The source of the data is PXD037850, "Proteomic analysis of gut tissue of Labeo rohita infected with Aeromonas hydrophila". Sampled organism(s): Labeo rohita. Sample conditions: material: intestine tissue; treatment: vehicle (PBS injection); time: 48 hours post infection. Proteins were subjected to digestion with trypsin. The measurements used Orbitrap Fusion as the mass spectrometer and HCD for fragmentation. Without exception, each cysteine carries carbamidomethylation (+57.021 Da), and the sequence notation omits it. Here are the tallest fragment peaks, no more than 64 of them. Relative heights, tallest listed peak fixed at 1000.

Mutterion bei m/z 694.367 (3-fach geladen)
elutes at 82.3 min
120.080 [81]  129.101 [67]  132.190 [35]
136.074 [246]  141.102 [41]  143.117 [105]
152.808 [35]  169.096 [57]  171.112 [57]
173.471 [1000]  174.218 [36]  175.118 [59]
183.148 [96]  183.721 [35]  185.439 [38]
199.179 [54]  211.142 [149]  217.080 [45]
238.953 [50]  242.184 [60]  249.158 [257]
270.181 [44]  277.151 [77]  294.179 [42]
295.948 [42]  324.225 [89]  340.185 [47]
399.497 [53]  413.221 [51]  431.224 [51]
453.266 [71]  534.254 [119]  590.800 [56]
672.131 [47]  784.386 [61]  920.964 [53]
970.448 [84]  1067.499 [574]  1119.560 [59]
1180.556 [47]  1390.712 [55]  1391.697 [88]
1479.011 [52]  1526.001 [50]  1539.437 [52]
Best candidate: YLTALEPLLPADELEHTR
Confidence: 0.90
Other possibilities: none in contention
Mods: none
Chemical formula: C94H149N23O30
Calculated monoisotopic mass: 2080.0841 Da
Share of listed intensity explained: 42%
Bonds covered: 8 of 17
Ion assignments: 136.074 [imm Y], 175.118 [y1], 249.158 [a2], 277.151 [b2], 324.225 [int PLL], 340.185 [int LEP], 413.221 [y3], 431.224 [b4-H2O], 453.266 [int LEPL], 534.254 [y9++], 590.800 [y10++], 784.386 [y6], 970.448 [y8], 1067.499 [y9], 1390.712 [y12]